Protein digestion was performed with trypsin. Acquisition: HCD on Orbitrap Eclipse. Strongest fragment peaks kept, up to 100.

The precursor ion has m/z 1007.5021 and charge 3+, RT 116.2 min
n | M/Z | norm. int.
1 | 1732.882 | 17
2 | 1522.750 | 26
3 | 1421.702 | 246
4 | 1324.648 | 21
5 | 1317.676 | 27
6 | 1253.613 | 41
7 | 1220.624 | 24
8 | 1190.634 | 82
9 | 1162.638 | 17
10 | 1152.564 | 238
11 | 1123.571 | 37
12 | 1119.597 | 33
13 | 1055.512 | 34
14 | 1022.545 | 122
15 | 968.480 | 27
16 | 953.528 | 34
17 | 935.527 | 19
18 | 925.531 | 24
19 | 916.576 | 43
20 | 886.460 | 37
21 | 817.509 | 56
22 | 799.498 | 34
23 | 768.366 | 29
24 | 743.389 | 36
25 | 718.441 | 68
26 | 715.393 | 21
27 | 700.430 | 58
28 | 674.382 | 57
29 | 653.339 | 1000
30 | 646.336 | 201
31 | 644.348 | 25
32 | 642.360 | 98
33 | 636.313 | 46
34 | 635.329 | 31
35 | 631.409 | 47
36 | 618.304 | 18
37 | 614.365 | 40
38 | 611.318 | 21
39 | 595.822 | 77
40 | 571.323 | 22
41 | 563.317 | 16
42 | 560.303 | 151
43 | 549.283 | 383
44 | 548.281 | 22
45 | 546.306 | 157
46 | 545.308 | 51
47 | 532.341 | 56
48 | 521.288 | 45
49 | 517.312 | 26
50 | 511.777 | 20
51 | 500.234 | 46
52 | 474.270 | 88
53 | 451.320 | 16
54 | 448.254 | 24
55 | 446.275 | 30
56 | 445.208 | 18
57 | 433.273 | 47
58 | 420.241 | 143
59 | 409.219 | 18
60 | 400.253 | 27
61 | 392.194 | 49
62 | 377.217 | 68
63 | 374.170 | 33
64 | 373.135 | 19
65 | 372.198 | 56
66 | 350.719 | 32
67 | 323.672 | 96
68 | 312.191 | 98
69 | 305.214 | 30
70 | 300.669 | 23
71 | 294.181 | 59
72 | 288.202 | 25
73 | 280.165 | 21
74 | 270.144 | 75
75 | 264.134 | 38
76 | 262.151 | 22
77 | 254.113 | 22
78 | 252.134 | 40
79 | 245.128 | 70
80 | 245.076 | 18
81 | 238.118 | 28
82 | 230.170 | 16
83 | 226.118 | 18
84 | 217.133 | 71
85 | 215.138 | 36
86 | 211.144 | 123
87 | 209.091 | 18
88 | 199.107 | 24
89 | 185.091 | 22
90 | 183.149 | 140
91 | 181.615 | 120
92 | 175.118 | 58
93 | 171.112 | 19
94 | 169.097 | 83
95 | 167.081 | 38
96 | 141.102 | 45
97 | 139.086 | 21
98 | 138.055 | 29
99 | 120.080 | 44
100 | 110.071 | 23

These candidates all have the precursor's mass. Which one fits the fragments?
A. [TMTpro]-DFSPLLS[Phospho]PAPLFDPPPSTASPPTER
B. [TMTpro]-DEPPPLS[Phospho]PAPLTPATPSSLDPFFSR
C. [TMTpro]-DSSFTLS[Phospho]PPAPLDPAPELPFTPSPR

[TMTpro]-DEPPPLS[Phospho]PAPLTPATPSSLDPFFSR, labeled B. For the b and y ions, the match counts are 2 for A, 18 for B and 2 for C.

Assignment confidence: firm
Peak identities: y1 = 175.118, y2 = 262.151, y3 = 409.219, y5 = 653.339, y6 = 768.366, y8 = 968.480, y9 = 1055.512, y10 = 1152.564, y11 = 1253.613, y12 = 1324.648, y13 = 1421.702, y14 = 1522.750, y16 = 1732.882, b1 = 420.241, b2 = 549.283, b3 = 646.336, b4 = 743.389, b6 = 953.528, y3-17 = 392.194, y5-18 = 635.329, y5-17 = 636.313, y11-18(2+) = 618.304, b7-98 = 1022.545, b8-98 = 1119.597, b9-98 = 1190.634, a2 = 521.288, a4 = 715.393, a6 = 925.531, int PA-28 = 141.102, int PS-18 = 167.081, int PA = 169.097, int TP-28 = 171.112, int PL-28 = 183.149, int PS = 185.091, int TP = 199.107, int PL = 211.144, int LT = 215.138, int PF-28 = 217.133, int PF = 245.128, int TPA-18 = 252.134, int TPA = 270.144, int PLT-18 = 294.181, int PLT = 312.191, int PSSLD = 500.234, immonium F = 120.080, tag ion = 305.214